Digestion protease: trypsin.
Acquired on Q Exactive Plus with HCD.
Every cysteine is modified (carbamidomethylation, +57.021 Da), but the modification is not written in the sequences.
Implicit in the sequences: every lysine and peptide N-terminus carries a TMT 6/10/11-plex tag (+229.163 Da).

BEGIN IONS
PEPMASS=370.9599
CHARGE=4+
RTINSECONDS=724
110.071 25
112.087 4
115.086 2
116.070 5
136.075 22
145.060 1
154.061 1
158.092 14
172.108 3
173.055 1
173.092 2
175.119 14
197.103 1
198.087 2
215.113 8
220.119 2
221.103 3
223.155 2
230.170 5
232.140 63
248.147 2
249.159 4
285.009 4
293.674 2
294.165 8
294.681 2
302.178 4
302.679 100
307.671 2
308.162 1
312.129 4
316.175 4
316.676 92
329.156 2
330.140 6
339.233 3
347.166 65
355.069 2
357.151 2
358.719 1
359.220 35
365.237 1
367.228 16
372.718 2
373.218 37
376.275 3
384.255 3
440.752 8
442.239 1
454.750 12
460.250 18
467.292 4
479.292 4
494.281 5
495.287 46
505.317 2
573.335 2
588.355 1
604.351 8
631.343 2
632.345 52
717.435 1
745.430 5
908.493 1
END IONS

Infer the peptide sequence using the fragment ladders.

Precursor neutral mass is 1479.810 Da (m/z 370.9599, charge state 4+).

Beginning at water plus a proton (19.018), read the y ions from the C-terminus:
y1 175.119: +156.101 = R
y2 232.140: +57.021 = G
y3 347.166: +115.026 = D
y4 460.250: +113.084 = L/I
y5 573.335: +113.085 = L/I
Mass difference, last y ion to MH+: 907.48 = unidentified residues

b series, N-terminal residue first, counted from a proton (1.007):
b1 367.228: +366.221 = H with the terminal +229.16
b2 495.287: +128.059 = Q
b3 632.345: +137.058 = H
b4 745.430: +113.085 = L/I
b5 908.493: +163.063 = Y

The matching sequence is HQHIYIIDGR, which has a calculated mass of 1479.815 Da. Note that the steps do not separate L from I.

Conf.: 0.99
Fragment assignments: 175.119 y1 | 232.140 y2 | 347.166 y3 | 460.250 y4 | 573.335 y5 | 367.228 b1 | 495.287 b2 | 248.147 b2(2+) | 632.345 b3 | 316.676 b3(2+) | 745.430 b4 | 373.218 b4(2+) | 908.493 b5 | 454.750 b5(2+) | 158.092 y1-17 | 215.113 y2-17 | 329.156 y3-18 | 330.140 y3-17 | 442.239 y4-18 | 307.671 b3-18(2+) | 308.162 b3-17(2+) | 339.233 a1 | 467.292 a2 | 604.351 a3 | 717.435 a4 | 494.281 parent(3+) | 145.060 int DG-28 | 173.055 int DG | 110.071 imm H | 112.087 imm R-17 | 136.075 imm Y | 230.170 intact tag